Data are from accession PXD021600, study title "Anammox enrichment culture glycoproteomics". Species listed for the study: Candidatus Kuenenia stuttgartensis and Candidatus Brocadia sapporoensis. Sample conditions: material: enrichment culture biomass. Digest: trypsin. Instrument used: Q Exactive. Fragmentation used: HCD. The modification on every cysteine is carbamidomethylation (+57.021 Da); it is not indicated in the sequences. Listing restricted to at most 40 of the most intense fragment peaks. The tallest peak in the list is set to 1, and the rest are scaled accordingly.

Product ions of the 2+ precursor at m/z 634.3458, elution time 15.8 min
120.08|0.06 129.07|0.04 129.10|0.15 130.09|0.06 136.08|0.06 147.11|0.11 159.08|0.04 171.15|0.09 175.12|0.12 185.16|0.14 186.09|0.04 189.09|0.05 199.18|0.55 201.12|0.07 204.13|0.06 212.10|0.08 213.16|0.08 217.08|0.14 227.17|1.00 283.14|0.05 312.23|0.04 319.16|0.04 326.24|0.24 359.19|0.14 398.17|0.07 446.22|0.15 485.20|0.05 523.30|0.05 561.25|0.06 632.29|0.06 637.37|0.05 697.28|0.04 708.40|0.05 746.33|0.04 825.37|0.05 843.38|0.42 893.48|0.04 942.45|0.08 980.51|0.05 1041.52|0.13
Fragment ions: 147.11 y1 +K, 359.19 y3 +PD, 446.22 y4 +S, 561.25 y5 +D, 632.29 y6 +A, 746.33 y7 +N, 843.38 y8 +P, 942.45 y9 +V, 1041.52 y10 +V, 227.17 b2 +IL, 326.24 b3 +V, 129.10 y1-H2O, 130.09 y1-NH3, 825.37 y8-H2O, 199.18 a2, 185.16 internal LV-CO, 186.09 internal NA, 212.10 internal PN, 213.16 internal LV, 283.14 internal PNA, 312.23 internal LVV, 398.17 internal PNAD, 485.20 internal PNADS
Hits:
1. ILVVPNADSPDK [99%]
Formula: C56H94N14O19 | Monoisotopic mass: 1266.6820 Da | Matched intensity: 78% | Cleavages seen: 9 of 11 | Protein: Protein translocase subunit SecA (secA, Q1PUK6) | Position in protein: 74-85 | Neutral mass: 1266.677 Da | Order not shown by the fragments: P10-D11